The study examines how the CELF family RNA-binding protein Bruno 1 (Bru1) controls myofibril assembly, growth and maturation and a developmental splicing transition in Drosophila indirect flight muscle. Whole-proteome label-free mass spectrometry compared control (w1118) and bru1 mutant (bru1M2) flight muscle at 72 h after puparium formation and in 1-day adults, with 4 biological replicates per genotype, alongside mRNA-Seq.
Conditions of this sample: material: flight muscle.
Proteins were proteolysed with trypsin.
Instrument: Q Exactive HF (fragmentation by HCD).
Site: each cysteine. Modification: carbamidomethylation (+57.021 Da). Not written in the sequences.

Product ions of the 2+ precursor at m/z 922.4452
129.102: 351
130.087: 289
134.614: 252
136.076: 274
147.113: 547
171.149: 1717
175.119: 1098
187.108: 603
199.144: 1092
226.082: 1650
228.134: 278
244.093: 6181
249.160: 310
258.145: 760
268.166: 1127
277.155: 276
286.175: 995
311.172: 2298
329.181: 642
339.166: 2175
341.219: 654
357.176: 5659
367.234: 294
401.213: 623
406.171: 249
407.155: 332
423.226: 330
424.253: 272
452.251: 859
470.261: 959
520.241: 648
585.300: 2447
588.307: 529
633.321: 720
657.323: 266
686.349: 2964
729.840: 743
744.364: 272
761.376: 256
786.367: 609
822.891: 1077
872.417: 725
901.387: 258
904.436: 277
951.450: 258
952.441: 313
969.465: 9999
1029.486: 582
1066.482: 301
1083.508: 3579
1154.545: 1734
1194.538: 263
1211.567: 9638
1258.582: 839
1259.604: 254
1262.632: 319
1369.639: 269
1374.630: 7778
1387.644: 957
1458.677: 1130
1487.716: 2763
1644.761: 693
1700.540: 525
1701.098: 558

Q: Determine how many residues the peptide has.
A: It contains 17 residues.

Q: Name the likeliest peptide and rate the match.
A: ENILYGANPGETPSPER
ID confidence: 99%

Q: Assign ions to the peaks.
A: y1 = 175.119, y3 = 401.213, y5 = 585.300, y6 = 686.349, y8 = 872.417, y9 = 969.465, y10 = 1083.508, y11 = 1154.545, y12 = 1211.567, y13 = 1374.630, y14 = 1487.716, y14²⁺ = 744.364, b2 = 244.093, b3 = 357.176, b4 = 470.261, b5 = 633.321, b7 = 761.376, y9-H2O = 951.450, y9-NH3 = 952.441, y10-NH3 = 1066.482, y12-NH3 = 1194.538, b2-H2O = 226.082, b3-H2O = 339.166, b4-H2O = 452.251, a3 = 329.181, internal-NI = 228.134, internal-LY-CO = 249.160, internal-LY = 277.155, internal-NIL = 341.219, internal-YGAN = 406.171, immonium Y = 136.076

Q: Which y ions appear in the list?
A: y1, y3, y5, y6, y8, y9, y10, y11, y12, y13 and y14.

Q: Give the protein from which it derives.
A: LD18126p (EG:171D11.2, Q8SWW9), residues 539 to 555.

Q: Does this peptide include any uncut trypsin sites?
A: No site was missed.

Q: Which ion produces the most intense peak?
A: What appears at m/z 969.465 is y9, namely the last 9 residues (PGETPSPER), charge 1+.